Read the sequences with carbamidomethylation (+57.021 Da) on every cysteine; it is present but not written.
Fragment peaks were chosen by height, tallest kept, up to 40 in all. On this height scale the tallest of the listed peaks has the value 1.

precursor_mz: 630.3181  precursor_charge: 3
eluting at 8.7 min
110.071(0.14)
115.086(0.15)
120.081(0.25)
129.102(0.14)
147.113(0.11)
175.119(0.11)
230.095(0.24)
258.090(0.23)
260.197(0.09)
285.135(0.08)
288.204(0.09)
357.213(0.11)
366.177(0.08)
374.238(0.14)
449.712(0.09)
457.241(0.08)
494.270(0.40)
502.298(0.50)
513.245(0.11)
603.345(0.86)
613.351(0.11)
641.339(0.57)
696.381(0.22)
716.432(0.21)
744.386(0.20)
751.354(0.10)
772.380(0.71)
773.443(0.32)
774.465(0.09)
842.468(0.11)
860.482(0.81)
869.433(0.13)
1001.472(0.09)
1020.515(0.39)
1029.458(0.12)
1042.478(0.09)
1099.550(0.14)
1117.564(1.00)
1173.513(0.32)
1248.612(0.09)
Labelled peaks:
ion	m/z
y1	147.113
y2	260.197
y3	374.238
y5	502.298
y6	603.345
y7	716.432
y8	773.443
y9	860.482
y10	1020.515
y11	1117.564
y12	1248.612
b3	357.213
b4	494.270
b5	641.339
b6	772.380
b7	869.433
b8	1029.458
b10	1173.513
y1-H2O	129.102
y9-H2O	842.468
y11-H2O	1099.550
a6	744.386
a8	1001.472
int PC-CO	230.095
int PC	258.090
int HF	285.135
int DIH	366.177
int DIHF	513.245
Imm-H	110.071
Imm-F	120.081
Top candidate: KDIHFMPCSGLTGANIK [about even, 50%] / KDIHFMPCSGLTGANLK [about even, 50%]
Precursor neutral mass: 1887.932 Da

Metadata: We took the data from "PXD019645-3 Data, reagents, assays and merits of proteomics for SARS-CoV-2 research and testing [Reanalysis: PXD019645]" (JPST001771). Cell lysates digested, peptides fractionated into many fractions (possibly stable isotope labelled), analysed by LC-MS/MS on an Orbitrap Fusion Lumos; reanalysed with MaxQuant. Conditions of this sample: material: cells. Proteins were digested with trypsin. What were the spectra measured on? Orbitrap Fusion Lumos.